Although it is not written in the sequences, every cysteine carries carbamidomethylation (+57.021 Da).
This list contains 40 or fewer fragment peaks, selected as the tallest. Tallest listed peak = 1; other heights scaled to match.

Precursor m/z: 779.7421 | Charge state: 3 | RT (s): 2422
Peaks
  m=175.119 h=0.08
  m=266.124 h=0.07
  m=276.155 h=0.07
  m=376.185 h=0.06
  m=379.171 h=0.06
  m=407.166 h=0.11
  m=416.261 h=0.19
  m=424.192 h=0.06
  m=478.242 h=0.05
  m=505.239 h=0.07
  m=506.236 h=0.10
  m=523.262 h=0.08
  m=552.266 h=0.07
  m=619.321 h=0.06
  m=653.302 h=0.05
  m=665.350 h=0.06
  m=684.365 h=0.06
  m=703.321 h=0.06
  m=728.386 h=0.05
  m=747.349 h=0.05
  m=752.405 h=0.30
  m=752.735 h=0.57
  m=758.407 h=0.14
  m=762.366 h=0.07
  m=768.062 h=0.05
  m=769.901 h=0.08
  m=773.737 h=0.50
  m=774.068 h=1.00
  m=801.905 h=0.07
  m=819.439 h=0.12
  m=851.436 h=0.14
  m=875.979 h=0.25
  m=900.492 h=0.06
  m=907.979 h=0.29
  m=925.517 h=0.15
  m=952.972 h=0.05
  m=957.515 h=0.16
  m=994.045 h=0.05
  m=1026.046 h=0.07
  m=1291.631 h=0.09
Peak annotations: {"y1 +R": 175.119, "y4 +GAL": 416.261, "y14++": 728.386, "y15++ +M[Oxidation]": 801.905, "y16++ +V": 851.436, "y17++ +I": 907.979, "y18++ +V": 957.515, "y19++ +H": 1026.046, "y19+++": 684.365, "b4": 424.192, "b5 +V": 523.262, "y15-CH4SO++": 769.901, "y16-CH4SO++": 819.439, "y17-CH4SO++": 875.979, "y18-CH4SO++": 925.517, "y19-CH4SO++": 994.045, "b4-NH3": 407.166, "b5-NH3": 506.236, "b6-NH3": 619.321, "b18-NH3++": 952.972, "precursor-CH4SO+++": 758.407, "precursor-H2O+++": 773.737, "precursor-NH3+++": 774.068}
Interpretation: QSAHVIVM[Oxidation]AATNRPNSIDGALR
Match probability: 90%
Also possible: none found
PTMs: oxidation on M8
Elemental formula: C97H165N33O32S
Mass error: +1.1 ppm
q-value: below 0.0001
From protein: vesicle-fusing ATPase (A0A7M7G6V3)
Position in protein: 335-356
Organism: Nasonia vitripennis
Measured neutral mass: 2336.204 Da
Order not fixed by the main ion series: Q1-A3, A9-D18, G19-L21

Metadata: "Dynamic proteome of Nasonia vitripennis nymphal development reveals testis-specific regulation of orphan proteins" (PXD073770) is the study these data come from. The sample is from Nasonia vitripennis. Proteolysis: trypsin. Acquired on Q Exactive HF.